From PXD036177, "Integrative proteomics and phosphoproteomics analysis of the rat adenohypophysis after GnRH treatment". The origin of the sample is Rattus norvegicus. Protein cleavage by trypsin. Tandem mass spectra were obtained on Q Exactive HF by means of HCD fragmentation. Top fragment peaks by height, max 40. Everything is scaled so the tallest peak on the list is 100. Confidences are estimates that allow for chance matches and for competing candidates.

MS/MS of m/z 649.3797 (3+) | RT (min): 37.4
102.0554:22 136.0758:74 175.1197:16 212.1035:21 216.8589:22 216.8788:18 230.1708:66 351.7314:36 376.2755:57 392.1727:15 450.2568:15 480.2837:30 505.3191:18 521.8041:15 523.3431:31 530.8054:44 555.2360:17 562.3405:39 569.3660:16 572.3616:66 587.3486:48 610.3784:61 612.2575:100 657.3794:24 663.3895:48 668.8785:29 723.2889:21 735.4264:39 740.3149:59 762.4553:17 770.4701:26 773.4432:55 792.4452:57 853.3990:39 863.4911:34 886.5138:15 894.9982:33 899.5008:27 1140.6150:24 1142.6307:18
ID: (tmt)-K(tmt)DGAETLYSFK(tmt) (secure)
Modified residues: a TMT 6/10/11-plex tag on the N-terminus, a TMT 6/10/11-plex tag on K1 and a TMT 6/10/11-plex tag on K11; Molecular formula: C81[13C]12H147N16[15N]3O25; Theoretical neutral mass: 1945.1129 Da; Mass error: +2.2 ppm; Intensity explained: 41%; Bond coverage: 7 of 10; Order taken from the database: K1-D2, G3-E5
Matched peaks: 102.0554 -> E immonium | 136.0758 -> Y immonium | 230.1708 -> tag ion | 351.7314 -> b2(2+) | 376.2755 -> y1 | 480.2837 -> b5(2+) | 521.8041 -> b6-H2O(2+) | 523.3431 -> y2 | 530.8054 -> b6(2+) | 587.3486 -> b7(2+) | 610.3784 -> y3 | 668.8785 -> b8(2+) | 773.4432 -> y4 | 886.5138 -> y5
Looks chimeric with: (tmt)-LASAYGATELQGYC(cam)GR (3+, m/z 649.33): 175.1197 -> y1 | 392.1727 -> y3 | 555.2360 -> y4 | 572.3616 -> b4 | 612.2575 -> y5 | 735.4264 -> b5 | 740.3149 -> y6 | 792.4452 -> b6 | 853.3990 -> y7